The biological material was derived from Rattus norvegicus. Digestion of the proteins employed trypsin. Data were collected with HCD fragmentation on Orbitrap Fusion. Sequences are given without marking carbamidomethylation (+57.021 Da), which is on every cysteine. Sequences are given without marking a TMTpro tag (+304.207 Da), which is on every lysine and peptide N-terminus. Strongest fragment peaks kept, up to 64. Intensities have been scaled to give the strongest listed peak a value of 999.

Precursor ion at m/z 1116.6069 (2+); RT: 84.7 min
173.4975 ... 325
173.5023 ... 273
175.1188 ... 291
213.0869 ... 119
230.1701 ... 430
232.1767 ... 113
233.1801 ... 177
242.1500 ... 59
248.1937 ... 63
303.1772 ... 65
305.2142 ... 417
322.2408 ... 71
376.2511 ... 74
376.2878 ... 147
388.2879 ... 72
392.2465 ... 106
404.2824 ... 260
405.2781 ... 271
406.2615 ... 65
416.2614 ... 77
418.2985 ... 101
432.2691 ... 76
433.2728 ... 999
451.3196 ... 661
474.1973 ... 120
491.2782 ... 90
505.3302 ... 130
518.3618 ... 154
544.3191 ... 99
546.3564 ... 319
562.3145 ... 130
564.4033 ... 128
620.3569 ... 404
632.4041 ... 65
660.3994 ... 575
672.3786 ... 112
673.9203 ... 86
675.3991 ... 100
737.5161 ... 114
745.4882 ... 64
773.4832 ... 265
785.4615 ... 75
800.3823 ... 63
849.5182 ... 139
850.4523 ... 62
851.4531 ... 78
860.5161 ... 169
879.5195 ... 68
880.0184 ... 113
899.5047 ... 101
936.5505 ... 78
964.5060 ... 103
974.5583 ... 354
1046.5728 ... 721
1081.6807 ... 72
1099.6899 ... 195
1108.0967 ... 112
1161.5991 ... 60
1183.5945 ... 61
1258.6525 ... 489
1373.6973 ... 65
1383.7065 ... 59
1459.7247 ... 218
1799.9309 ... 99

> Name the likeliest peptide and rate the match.
QLNLSNPDFNIQQLQR
How sure: 99%

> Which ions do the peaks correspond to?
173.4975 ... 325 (?)
173.5023 ... 273 (?)
175.1188 ... 291 (y1)
213.0869 ... 119 (internal-PD)
230.1701 ... 430 (?)
232.1767 ... 113 (?)
233.1801 ... 177 (?)
242.1500 ... 59 (internal-IQ)
248.1937 ... 63 (?)
303.1772 ... 65 (y2)
305.2142 ... 417 (tag ion)
322.2408 ... 71 (?)
376.2511 ... 74 (?)
376.2878 ... 147 (?)
388.2879 ... 72 (?)
392.2465 ... 106 (?)
404.2824 ... 260 (?)
405.2781 ... 271 (a1)
406.2615 ... 65 (?)
416.2614 ... 77 (y3)
418.2985 ... 101 (?)
432.2691 ... 76 (?)
433.2728 ... 999 (b1)
451.3196 ... 661 (?)
474.1973 ... 120 (internal-NPDF)
491.2782 ... 90 (?)
505.3302 ... 130 (?)
518.3618 ... 154 (a2)
544.3191 ... 99 (y4)
546.3564 ... 319 (b2)
562.3145 ... 130 (?)
564.4033 ... 128 (?)
620.3569 ... 404 (?)
632.4041 ... 65 (a3)
660.3994 ... 575 (b3)
672.3786 ... 112 (y5)
673.9203 ... 86 (?)
675.3991 ... 100 (?)
737.5161 ... 114 (?)
745.4882 ... 64 (a4)
773.4832 ... 265 (b4)
785.4615 ... 75 (y6)
800.3823 ... 63 (?)
849.5182 ... 139 (?)
850.4523 ... 62 (?)
851.4531 ... 78 (?)
860.5161 ... 169 (b5)
879.5195 ... 68 (?)
880.0184 ... 113 (?)
899.5047 ... 101 (y7)
936.5505 ... 78 (?)
964.5060 ... 103 (?)
974.5583 ... 354 (b6)
1046.5728 ... 721 (y8)
1081.6807 ... 72 (?)
1099.6899 ... 195 (?)
1108.0967 ... 112 (p-NH3^2+)
1161.5991 ... 60 (y9)
1183.5945 ... 61 (?)
1258.6525 ... 489 (y10)
1373.6973 ... 65 (?)
1383.7065 ... 59 (?)
1459.7247 ... 218 (y12)
1799.9309 ... 99 (y15)